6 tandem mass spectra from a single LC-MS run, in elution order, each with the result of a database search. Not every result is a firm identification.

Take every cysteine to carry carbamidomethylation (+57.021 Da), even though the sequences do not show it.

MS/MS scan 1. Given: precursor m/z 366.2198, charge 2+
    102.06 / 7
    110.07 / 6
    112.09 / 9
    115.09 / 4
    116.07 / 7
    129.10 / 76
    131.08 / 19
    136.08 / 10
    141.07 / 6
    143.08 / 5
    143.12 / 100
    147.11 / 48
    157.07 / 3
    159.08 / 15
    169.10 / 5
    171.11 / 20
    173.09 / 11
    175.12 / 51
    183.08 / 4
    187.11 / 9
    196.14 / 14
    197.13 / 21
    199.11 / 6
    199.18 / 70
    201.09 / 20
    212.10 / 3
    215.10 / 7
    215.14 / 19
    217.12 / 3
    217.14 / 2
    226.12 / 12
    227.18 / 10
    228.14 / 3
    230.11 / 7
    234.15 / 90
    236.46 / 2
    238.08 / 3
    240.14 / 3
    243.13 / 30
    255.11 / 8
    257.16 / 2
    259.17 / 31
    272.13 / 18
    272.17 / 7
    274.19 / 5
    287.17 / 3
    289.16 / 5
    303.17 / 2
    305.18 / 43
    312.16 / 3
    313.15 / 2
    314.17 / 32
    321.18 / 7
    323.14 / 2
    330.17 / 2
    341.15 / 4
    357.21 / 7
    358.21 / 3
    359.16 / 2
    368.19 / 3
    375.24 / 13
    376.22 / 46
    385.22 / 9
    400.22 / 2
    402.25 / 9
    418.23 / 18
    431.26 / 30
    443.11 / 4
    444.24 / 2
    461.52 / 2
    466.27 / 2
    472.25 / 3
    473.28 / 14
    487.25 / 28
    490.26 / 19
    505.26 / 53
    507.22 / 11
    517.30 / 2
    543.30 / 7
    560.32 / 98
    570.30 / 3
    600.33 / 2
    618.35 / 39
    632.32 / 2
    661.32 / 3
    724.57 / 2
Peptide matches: {"ILEAASK": "95%"}
PTMs: none; Formula: C32H58N8O11; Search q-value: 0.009; Measured neutral mass: 730.425 Da
Annotated peaks: y1 147.11, y2 234.15, y3 305.18, y4 376.22, y5 505.26, y6 618.35, b2 227.18, y1-H2O 129.10, y2-NH3 217.12, y3-H2O 287.17, y4-H2O 358.21, y5-H2O 487.25, y6-H2O 600.33, a2 199.18, p-H2O++ 357.21, AAS-H2O internal 212.10, AAS internal 230.11, EAAS internal 359.16, immonium E 102.06
Another precursor seems to contribute: VDVPSSK, 2+, precursor 366.20. Ions: b2 215.10, b3 314.17, y3 321.18, y4 418.23, y5 517.30, y6 632.32

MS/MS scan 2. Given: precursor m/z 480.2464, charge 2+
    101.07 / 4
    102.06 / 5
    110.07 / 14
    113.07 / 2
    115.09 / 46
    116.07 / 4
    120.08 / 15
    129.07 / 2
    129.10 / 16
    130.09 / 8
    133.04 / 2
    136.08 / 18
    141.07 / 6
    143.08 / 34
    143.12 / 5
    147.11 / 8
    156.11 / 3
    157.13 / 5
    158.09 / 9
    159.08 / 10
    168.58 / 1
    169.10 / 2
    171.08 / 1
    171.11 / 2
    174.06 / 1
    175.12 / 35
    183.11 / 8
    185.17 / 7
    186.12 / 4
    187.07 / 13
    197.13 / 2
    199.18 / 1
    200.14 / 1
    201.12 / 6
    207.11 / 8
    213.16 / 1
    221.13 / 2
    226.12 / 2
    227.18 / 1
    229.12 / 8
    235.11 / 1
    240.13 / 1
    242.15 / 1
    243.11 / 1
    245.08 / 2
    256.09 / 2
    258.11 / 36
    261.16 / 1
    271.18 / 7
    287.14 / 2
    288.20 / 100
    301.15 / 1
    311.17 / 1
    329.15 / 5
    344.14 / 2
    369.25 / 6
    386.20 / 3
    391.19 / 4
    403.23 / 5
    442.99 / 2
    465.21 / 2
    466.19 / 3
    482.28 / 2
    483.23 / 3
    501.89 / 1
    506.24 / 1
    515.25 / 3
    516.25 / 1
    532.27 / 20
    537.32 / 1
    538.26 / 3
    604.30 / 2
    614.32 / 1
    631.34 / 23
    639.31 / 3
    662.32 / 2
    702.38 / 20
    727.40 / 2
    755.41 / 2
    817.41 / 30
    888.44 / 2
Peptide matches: unidentified
Measured neutral mass: 958.478 Da

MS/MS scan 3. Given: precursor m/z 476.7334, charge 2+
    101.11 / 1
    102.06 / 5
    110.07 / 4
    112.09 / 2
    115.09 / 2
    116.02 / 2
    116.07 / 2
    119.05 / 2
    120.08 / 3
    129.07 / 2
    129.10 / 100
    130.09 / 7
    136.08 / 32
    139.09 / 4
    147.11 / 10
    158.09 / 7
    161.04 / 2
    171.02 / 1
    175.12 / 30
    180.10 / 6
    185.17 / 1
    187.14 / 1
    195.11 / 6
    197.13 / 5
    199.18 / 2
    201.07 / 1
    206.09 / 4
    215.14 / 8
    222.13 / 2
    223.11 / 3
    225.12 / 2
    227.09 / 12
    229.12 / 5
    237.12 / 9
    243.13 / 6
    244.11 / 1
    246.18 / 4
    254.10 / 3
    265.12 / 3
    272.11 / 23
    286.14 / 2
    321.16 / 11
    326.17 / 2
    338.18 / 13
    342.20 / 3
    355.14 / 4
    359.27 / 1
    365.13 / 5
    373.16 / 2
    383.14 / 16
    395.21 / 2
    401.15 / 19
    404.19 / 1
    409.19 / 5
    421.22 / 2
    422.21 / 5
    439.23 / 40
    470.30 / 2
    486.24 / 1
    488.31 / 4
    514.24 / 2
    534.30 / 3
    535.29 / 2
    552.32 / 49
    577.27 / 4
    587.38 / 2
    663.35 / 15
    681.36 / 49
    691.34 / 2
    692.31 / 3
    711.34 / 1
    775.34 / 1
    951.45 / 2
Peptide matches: unidentified
Measured neutral mass: 951.452 Da

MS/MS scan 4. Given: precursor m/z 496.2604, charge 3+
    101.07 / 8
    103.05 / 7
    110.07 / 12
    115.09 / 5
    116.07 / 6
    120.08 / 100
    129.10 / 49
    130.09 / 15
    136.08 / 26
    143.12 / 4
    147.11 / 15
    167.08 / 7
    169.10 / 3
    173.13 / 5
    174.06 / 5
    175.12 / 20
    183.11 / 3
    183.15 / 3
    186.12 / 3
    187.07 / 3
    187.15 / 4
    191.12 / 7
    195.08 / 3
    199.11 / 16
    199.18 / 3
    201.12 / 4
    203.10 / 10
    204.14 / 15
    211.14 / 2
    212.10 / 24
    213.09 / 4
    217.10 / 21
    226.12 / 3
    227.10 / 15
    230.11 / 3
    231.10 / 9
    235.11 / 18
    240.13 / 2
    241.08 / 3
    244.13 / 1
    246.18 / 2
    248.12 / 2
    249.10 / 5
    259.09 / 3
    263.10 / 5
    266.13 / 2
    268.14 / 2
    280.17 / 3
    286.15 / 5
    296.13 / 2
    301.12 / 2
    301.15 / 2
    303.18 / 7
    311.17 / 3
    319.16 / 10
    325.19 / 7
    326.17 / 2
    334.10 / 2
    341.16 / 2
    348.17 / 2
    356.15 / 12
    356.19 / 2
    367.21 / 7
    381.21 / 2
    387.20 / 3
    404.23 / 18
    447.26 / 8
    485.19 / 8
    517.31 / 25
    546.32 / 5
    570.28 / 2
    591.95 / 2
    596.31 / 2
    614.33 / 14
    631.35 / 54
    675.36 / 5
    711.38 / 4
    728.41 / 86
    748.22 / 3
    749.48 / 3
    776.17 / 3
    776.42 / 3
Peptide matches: {"IPEEELTEVKDGK": "90%"}
PTMs: none; Formula: C64H107N15O25; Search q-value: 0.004; Measured neutral mass: 1485.759 Da
Annotated peaks: y1 147.11, y2 204.14, y3 319.16, y4 447.26, y5 546.32, y6 675.36, y7 776.42, b2 211.14, y1-H2O 129.10, y1-NH3 130.09, y2-H2O 186.12, y3-H2O 301.15, a2 183.15

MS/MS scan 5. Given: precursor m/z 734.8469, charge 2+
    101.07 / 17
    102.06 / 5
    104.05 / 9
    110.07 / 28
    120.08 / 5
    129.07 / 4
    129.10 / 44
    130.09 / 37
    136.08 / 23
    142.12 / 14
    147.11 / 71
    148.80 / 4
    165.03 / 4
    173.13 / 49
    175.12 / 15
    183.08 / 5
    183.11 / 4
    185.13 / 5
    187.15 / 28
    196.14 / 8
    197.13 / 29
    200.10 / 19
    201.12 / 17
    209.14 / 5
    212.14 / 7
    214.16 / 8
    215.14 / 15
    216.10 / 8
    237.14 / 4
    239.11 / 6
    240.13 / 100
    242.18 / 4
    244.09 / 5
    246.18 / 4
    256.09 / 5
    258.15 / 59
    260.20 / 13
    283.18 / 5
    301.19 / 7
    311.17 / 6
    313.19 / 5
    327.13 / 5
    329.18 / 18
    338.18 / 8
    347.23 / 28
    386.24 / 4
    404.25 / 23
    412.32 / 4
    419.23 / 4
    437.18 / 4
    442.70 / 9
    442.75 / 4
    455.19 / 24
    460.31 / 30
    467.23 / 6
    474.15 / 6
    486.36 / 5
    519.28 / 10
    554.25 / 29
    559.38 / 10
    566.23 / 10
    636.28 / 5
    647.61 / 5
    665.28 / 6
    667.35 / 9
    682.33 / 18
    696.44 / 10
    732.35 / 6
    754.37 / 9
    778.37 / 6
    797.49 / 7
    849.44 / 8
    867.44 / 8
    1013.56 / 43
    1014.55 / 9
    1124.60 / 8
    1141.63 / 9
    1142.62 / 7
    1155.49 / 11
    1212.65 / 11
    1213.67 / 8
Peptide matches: {"ITVDDNEYDGTVK": "98%"}
PTMs: none; Formula: C62H97N15O26; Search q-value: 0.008; Measured neutral mass: 1467.679 Da
Annotated peaks: y1 147.11, y2 246.18, y3 347.23, y4 404.25, y5 519.28, y6 682.33, y10 1155.49, b2 215.14, y1-H2O 129.10, y1-NH3 130.09, y4-H2O 386.24, b2-H2O 197.13, a2 187.15, GTV-H2O internal 240.13, GTV internal 258.15, DDNE internal 474.15, immonium E 102.06, immonium Y 136.08

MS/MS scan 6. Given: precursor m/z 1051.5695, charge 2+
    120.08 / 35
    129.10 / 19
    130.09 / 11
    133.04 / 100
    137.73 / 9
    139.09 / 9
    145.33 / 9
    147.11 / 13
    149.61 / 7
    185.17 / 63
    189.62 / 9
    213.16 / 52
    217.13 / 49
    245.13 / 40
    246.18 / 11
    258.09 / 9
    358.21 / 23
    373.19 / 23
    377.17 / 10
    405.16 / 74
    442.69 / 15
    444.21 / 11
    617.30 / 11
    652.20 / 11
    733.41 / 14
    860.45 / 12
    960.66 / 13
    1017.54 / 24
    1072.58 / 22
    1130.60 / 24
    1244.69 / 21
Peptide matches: no confident match
Measured neutral mass: 2101.124 Da

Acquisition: Sample conditions: organism: Treponema sp. T19; material: cell pellet. The digestion used trypsin. Instrument: Q Exactive.